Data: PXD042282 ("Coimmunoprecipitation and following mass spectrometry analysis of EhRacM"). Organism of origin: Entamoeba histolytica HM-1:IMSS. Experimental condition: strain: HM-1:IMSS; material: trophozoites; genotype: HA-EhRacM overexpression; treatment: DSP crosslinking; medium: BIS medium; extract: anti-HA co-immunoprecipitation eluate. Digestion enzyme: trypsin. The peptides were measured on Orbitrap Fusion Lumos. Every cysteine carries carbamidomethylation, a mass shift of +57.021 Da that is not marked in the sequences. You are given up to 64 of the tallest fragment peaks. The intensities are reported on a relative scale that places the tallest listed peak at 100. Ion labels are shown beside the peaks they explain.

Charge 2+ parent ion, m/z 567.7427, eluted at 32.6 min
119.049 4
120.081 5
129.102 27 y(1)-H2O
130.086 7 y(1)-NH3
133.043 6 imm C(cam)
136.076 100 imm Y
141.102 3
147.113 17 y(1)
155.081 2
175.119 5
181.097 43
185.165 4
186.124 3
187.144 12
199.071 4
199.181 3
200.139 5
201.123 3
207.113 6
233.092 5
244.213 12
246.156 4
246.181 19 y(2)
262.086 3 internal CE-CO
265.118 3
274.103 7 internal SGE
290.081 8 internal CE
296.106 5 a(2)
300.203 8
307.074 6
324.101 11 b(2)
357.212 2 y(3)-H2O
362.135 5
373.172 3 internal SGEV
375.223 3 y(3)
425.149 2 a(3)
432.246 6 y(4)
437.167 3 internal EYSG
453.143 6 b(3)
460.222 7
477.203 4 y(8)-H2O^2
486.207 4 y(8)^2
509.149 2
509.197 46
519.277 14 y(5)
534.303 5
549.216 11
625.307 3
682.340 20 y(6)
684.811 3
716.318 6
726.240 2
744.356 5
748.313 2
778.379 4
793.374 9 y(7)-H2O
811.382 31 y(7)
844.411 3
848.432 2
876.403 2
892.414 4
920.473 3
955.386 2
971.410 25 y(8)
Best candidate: YCEYSGEVK (99%)
Precursor mass error: +0.8 ppm
Intensity explained: 57%
Backbone bonds with an ion: 8 of 8
Protein match: Rab family GTPase (EHI_042250, A0A8U0WPF2)
Position in protein: 36-44
Taxon: Entamoeba histolytica
Order taken from the database: none